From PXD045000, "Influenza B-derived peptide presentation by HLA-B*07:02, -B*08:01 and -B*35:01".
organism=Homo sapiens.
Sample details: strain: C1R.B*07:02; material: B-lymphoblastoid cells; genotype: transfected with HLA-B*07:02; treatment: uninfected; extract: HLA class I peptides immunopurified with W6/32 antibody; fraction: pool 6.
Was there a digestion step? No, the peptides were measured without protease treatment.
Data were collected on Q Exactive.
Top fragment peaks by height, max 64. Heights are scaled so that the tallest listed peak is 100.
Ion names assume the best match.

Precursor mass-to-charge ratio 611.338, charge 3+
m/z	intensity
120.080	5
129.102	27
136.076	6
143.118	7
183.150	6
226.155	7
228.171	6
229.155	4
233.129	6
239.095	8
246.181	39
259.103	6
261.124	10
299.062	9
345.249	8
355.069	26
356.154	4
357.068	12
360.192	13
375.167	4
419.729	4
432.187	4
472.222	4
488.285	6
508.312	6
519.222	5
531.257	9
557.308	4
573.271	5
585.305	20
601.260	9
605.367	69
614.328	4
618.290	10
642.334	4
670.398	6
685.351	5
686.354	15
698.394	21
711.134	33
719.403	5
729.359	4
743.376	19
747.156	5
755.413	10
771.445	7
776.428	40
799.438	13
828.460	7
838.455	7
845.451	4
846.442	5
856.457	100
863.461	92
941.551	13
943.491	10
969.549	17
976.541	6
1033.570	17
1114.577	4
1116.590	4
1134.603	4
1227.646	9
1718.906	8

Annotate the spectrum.
y2 +KV 246.181 | y3 +V 345.249 | y4 +Y 508.312 | y5 +P 605.367 | y6 +N 719.403 | y7 +G 776.428 | y8 +S 863.461 | y9 +L 976.541 | y10 +G 1033.570 | y11 +T 1134.603 | y16 1718.906 | b5 585.305 | b6 +I 698.394 | b7 +T 799.438 | b8 +G 856.457 | b9 +L 969.549 | b11^2 +SG 557.308 | b12 +N 1227.646 | b12^2 614.328 | y2-H2O 228.171 | y2-NH3 229.155 | y8-H2O 845.451 | y8-NH3 846.442 | y11-H2O 1116.590 | b8-H2O 838.455 | b8-H2O^2 419.729 | a2 183.150 | a6 670.398 | a7 771.445 | a8 828.460 | a9 941.551 | internal PK 226.155 | internal PY-CO 233.129 | internal SGN 259.103 | internal PY 261.124 | internal SGNP 356.154 | internal PYV 360.192 | internal KMD 375.167 | internal GNPY 432.187 | internal PKMD 472.222 | internal PYVK 488.285 | internal PKMDIT 686.354 | imm. Y 136.076

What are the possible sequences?
LPKMDITGLSGNPYVKV - very strong

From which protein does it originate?
Synaptotagmin-11 (SYT11, Q9BT88), residues 318 to 334.